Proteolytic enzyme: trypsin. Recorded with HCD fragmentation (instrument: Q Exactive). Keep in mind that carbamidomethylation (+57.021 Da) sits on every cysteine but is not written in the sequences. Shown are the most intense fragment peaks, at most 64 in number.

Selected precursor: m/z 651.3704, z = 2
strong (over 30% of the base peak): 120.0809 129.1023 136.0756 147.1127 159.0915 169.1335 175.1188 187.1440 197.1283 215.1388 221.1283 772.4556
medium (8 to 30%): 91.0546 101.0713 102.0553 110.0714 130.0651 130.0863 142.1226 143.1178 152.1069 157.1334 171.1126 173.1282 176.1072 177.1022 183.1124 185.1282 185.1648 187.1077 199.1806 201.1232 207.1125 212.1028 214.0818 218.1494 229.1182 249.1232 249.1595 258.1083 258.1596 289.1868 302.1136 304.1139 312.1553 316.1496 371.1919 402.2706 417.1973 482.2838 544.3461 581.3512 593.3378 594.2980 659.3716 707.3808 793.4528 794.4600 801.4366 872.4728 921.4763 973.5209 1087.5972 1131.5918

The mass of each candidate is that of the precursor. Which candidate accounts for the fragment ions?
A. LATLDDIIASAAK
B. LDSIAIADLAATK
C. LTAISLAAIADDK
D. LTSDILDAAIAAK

The answer is D, LTSDILDAAIAAK. Matched ions (b and y): 4 for A, 3 for B, 3 for C and 10 for D.

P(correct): 99%
Assignments: y1+ = 147.1127 | y2+ = 218.1494 | y3+ = 289.1868 | y4+ = 402.2706 | y6+ = 544.3461 | y7+ = 659.3716 | y8+ = 772.4556 | y11+ = 1087.5972 | b2+ = 215.1388 | b4+ = 417.1973 | y1-H2O+ = 129.1023 | y1-NH3+ = 130.0863 | y2-NH3+ = 201.1232 | b2-H2O+ = 197.1283 | a2+ = 187.1440 | internal DAA = 258.1083 | internal TSD = 304.1139 | internal SDI = 316.1496 | internal LDAA = 371.1919